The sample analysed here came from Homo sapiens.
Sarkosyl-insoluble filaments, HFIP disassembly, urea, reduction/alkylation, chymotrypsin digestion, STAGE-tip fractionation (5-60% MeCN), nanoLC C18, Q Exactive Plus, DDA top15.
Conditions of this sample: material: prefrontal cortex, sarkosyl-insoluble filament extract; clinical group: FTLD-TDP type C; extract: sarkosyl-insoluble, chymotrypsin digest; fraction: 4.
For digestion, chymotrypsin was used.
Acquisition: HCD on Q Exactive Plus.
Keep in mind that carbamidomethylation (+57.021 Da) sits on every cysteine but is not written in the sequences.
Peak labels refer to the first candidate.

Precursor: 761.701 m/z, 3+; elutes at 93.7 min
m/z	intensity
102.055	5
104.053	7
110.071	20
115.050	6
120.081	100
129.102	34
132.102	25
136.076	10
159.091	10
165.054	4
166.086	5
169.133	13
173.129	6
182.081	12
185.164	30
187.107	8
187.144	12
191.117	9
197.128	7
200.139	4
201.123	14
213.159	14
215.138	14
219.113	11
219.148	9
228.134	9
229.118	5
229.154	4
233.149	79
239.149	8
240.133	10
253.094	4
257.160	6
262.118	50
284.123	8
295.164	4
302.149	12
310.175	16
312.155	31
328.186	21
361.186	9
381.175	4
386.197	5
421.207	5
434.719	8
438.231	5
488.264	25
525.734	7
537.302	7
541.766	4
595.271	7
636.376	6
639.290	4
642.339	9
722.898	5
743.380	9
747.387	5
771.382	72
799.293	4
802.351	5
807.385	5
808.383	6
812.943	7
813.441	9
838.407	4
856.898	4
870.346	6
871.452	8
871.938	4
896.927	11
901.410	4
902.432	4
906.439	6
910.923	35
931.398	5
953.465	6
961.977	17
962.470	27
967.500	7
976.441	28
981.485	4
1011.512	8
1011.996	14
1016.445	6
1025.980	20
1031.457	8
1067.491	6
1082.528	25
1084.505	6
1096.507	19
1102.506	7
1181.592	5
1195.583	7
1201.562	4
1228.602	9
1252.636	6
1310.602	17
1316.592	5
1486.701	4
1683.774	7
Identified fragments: 132.102 is y1 | 233.149 is y2 | 1031.457 is y9 | 1102.506 is y10 | 1201.562 is y11 | 1316.592 is y12 | 488.264 is b4 | 642.339 is b6 | 771.382 is b7 | 386.197 is b7^2+ | 434.719 is b8^2+ | 967.500 is b9 | 1082.528 is b10 | 541.766 is b10^2+ | 1181.592 is b11 | 1252.636 is b12 | 1683.774 is b16 | 910.923 is b17^2+ | 976.441 is b18^2+ | 1025.980 is b19^2+ | 215.138 is y2-H2O | 1084.505 is y10-H2O | 239.149 is b2-NH3 | 120.081 is b2-NH3^2+ | 1067.491 is b20-H2O^2+ | 743.380 is a7 | 169.133 is int. PV-CO | 173.129 is int. VT-CO | 197.128 is int. PV | 201.123 is int. VT | 253.094 is int. DH | 284.123 is int. PGE | 312.155 is int. PVD | 381.175 is int. PGEP | 595.271 is int. PGEPVD | 102.055 is E immonium | 104.053 is M immonium | 110.071 is H immonium
Call: RVTMPGEPVDVACGVDHMVTL (high)
Monoisotopic mass: 2282.0857 Da
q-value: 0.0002
Protein match: RCC1-like G exchanging factor-like protein (RCC1L, Q96I51)
Residues: 439-459
Neutral mass: 2282.081 Da
Residues the ladder does not order: R1-M4, P5-G6, C13-D16